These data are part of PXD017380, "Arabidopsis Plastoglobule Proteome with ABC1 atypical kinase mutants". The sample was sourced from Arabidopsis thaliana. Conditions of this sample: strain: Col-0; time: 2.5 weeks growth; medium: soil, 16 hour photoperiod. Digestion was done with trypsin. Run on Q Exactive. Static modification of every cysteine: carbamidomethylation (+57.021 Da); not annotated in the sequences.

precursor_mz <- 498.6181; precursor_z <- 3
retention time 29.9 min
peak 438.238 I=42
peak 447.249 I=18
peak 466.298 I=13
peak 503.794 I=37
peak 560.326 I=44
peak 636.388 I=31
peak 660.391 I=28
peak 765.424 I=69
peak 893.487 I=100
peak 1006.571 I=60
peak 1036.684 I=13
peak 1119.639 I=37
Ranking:
- SSSILIQEGLYRK	99%
Molecular formula: C66H112N18O21
Precursor mass error: +5.0 ppm
Bonds covered: 6 of 12
Measured neutral mass: 1492.832 Da
Order not shown by the fragments: S3-I4, G9-K13
Peak assignments: 438.238 -> y_7-H2O^2+; 447.249 -> y_7^2+; 503.794 -> y_8^2+; 560.326 -> y_9^2+; 636.388 -> y_5; 660.391 -> y_11^2+; 765.424 -> y_6; 893.487 -> y_7; 1006.571 -> y_8; 1119.639 -> y_9